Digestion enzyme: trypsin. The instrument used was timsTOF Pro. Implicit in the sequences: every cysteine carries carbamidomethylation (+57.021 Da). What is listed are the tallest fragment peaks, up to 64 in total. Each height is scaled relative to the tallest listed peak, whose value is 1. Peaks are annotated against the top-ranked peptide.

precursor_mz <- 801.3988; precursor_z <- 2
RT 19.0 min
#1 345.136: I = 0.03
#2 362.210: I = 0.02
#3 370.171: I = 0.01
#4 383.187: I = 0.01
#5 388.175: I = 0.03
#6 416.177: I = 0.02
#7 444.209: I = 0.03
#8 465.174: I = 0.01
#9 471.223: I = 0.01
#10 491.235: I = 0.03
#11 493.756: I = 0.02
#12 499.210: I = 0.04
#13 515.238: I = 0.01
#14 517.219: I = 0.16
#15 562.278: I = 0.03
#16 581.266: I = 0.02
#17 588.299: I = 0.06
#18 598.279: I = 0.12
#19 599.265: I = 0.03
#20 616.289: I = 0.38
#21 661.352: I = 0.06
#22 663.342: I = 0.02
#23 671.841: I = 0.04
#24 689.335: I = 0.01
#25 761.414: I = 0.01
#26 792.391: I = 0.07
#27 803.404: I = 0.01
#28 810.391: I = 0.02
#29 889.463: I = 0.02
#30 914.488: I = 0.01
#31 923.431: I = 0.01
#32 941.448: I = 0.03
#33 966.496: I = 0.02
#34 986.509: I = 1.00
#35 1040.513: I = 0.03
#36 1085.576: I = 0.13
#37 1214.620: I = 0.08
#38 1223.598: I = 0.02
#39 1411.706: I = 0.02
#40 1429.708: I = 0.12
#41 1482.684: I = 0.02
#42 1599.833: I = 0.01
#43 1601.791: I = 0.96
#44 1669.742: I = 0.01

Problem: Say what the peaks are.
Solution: 491.235 -> y4 | 562.278 -> y5 | 661.352 -> y6 | 889.463 -> y8 | 986.509 -> y9 | 493.756 -> y9^2 | 1085.576 -> y10 | 1214.620 -> y11 | 671.841 -> y12^2 | 1429.708 -> y13 | 388.175 -> b4 | 517.219 -> b5 | 616.289 -> b6 | 941.448 -> b9 | 1040.513 -> b10 | 1411.706 -> y13-H2O | 370.171 -> b4-H2O | 499.210 -> b5-H2O | 598.279 -> b6-H2O | 599.265 -> b6-NH3 | 923.431 -> b9-H2O | 792.391 -> precursor-H2O^2 | 1601.791 -> precursor | 345.136 -> internal SQE | 416.177 -> internal ASQE | 444.209 -> internal SQEV

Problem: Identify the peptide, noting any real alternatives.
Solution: TASQEVPEVVAESQK, 99%

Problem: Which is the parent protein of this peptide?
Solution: AMP-activated protein kinase glycogen-binding domain-containing protein (PDIGIT_LOCUS15635, A0A9W4USU9), residues 609 to 623.

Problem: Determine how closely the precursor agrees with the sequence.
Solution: With a calculated m/z of 801.4045, the error comes to -7.1 ppm.

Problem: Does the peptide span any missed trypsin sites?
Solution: None were missed.